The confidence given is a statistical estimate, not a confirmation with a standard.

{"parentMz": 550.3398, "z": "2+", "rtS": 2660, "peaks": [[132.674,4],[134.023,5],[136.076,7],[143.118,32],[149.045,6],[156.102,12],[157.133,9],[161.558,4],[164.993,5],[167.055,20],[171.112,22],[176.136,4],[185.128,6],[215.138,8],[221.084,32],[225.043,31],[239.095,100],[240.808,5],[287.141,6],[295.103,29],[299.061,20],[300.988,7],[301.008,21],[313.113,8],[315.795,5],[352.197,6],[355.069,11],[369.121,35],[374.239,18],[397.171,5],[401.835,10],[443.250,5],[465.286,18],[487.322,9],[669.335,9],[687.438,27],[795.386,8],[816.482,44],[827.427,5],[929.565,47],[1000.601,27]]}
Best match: VALEK(lac)INLK
Conf.: 0.90
Molecular formula: C50H90N12O15; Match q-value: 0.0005; Stretches of unproven order: N7-K9
Labelled peaks: 929.57 y7, 816.48 y6, 143.12 a2, 1000.60 y8, 687.44 y5, 171.11 b2, 465.29 y7++, 374.24 y3, 487.32 y4, 443.25 int(LEK(lac))

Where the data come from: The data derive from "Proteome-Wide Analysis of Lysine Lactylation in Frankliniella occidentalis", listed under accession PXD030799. Sample: Frankliniella sp. BIOUG14947-G11. Sample conditions: material: whole insect; extract: anti-lactyllysine immunoaffinity enrichment. Proteolysis was carried out with trypsin. Tandem mass spectra were obtained on Q Exactive HF by means of HCD fragmentation.